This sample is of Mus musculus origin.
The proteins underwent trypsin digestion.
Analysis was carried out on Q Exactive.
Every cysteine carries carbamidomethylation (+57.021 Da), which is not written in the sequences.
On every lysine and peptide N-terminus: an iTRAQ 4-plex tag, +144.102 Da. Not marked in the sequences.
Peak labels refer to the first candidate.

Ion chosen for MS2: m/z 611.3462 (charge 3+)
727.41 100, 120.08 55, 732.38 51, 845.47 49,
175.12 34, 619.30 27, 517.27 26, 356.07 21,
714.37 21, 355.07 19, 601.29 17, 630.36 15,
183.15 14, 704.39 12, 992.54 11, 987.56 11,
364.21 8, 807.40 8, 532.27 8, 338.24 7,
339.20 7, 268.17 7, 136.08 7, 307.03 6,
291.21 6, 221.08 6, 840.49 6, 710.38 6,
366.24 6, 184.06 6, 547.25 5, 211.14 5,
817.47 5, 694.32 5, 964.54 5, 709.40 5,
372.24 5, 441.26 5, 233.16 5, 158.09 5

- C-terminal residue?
  It is arginine (R).

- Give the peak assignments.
  imm F 120.08
y1-NH3 158.09
y1 175.12
int(IP-CO) 183.15
int(IP) 211.14
int(PLG) 268.17
int(PLGA) 339.20
y7++ 364.21
b3 372.24
y5 517.27
b4 532.27
b5-H2O 601.29
b5 619.30
y6 630.36
a6 704.39
y7-H2O 709.40
y7-NH3 710.38
b6-H2O 714.37
y7 727.41
b6 732.38
a7 817.47
y8 840.49
b7 845.47
a8 964.54
y9 987.56
b8 992.54

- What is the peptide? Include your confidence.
  GLGCSLLFIPLGAVDR
Reliability: almost certain, 99%